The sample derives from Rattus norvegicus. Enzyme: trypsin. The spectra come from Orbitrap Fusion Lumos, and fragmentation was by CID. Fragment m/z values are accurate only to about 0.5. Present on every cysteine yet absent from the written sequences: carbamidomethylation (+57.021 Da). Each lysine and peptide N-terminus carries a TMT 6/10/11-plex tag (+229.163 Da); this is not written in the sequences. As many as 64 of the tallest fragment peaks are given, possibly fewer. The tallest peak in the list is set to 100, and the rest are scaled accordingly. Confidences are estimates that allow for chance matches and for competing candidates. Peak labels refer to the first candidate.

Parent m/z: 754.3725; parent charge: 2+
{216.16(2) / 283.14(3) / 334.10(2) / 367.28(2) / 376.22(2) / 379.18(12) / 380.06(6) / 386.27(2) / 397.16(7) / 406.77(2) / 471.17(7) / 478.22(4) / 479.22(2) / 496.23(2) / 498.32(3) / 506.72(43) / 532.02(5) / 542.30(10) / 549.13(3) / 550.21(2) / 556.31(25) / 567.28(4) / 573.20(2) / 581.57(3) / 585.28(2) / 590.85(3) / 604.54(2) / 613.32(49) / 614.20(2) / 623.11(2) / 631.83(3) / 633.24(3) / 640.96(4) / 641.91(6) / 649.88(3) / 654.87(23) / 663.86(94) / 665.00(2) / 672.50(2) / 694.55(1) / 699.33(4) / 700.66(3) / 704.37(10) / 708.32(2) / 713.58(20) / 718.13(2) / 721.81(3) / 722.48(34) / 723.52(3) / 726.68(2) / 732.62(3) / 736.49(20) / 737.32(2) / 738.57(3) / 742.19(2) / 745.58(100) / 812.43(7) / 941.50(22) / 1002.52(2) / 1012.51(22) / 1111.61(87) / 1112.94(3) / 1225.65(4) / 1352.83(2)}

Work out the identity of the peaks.
283.14 y2 +TY; 397.16 y3 +N; 496.23 y4 +V; 367.28 b1 +H; 585.28 b3 +AM(+15.99); 699.33 b4 +N; 812.43 b5 +L; 941.50 b6 +E; 1012.51 b7 +A; 506.72 b7(2+); 1111.61 b8 +V; 556.31 b8(2+); 1225.65 b9 +N; 613.32 b9(2+); 663.86 b10(2+) +T; 379.18 y3-18; 478.22 y4-18; 654.87 b10-18(2+); 745.58 precursor-18(2+)

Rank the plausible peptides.
HAM(+15.99)NLEAVNTY (prob. 0.99)

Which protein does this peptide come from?
Glutaryl-CoA dehydrogenase, mitochondrial (Gcdh, A6IY64), residues 412 to 422.